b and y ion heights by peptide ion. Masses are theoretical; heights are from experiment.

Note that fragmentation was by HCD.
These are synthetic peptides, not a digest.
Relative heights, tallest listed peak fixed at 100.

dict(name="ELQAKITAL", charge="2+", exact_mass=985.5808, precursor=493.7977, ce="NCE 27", mz=np.array([132.102,616.403,744.461,203.139,243.134,545.366,855.493,372.734,784.456,683.409,304.187]), intensity=np.array([100,69,57,41,39,29,28,15,13,9,8]), ion=["y1","y6","y7","y2","b2","y5","b8","y7++","b7","b6","y3"])

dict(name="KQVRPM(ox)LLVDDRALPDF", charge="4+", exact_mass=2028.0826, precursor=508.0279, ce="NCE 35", mz=np.array([166.086,551.315,622.008,513.621,378.166,491.797,435.255,489.942,281.113,598.845,826.469,378.713,541.331,769.927,257.161,656.358,756.419,512.330,583.666,256.669,356.229]), intensity=np.array([100,38,21,14,11,10,7,6,6,4,4,3,2,2,2,2,2,2,1,1,1]), ion=["y1","b14+++","b16+++","b13+++","y3","b8++","b7++","b12+++","y2","b10++","b14++","b6++","b9++","b13++","b2","b11++","b6","b4","b15+++","b4++","b3"])

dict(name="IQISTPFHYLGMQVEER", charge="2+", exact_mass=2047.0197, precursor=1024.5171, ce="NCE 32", mz=np.array([242.150,1505.721,1124.541,961.477,848.393,1261.599,753.364,631.303,1693.800,304.162,175.119,355.234,903.946,1408.668,1606.768,847.404,803.888,1806.884,660.331,433.204,791.372,924.494,1200.641,1087.557,532.273,442.266]), intensity=np.array([100,84,54,44,35,30,25,21,21,20,17,15,15,10,8,8,7,7,7,6,5,5,4,4,4,3]), ion=["b2","y12","y9","y8","y7","y10","y12++","y10++","y14","y2","y1","b3","y15++","y11","y13","y14++","y13++","y15","y5","y3","y6","b8","b10","b9","y4","b4"])

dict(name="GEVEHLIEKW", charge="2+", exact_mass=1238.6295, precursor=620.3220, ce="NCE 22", mz=np.array([907.452,527.290,1035.547,778.409,205.097,518.277,333.192,665.325,462.235,825.462,1053.573,954.504,187.071,688.403,552.241,575.319,415.182,286.140,477.756]), intensity=np.array([100,67,62,54,53,44,34,26,25,22,22,15,14,12,12,12,11,11,10]), ion=["b8","y8++","b9","b7","y1","b9++","y2","b6","y3","y6","y8","y7","b2","y5","b5","y4","b4","b3","y7++"])

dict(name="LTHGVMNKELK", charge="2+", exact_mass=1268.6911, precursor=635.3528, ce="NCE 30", mz=np.array([528.287,918.508,260.197,352.198,762.418,147.113,861.486,562.300,1055.567,505.758,1010.509,1123.593,508.288,409.219,215.139,631.377,881.466,753.371,389.239,441.237,639.328]), intensity=np.array([100,36,16,11,11,9,8,7,7,6,6,5,5,4,3,3,3,3,3,2,2]), ion=["y9++","y8","y2","b3","y6","y1","y7","b10++","y9","b9++","b9","b10","b5","b4","b2","y5","b8","b7","y3","b8++","b6"])

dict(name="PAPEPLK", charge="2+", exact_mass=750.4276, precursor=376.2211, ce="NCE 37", mz=np.array([357.250,147.113,169.097,260.197,583.345,395.193,654.382,486.292,292.176]), intensity=np.array([100,46,32,26,17,14,10,5,3]), ion=["y3","y1","b2","y2","y5","b4","y6","y4","y5++"])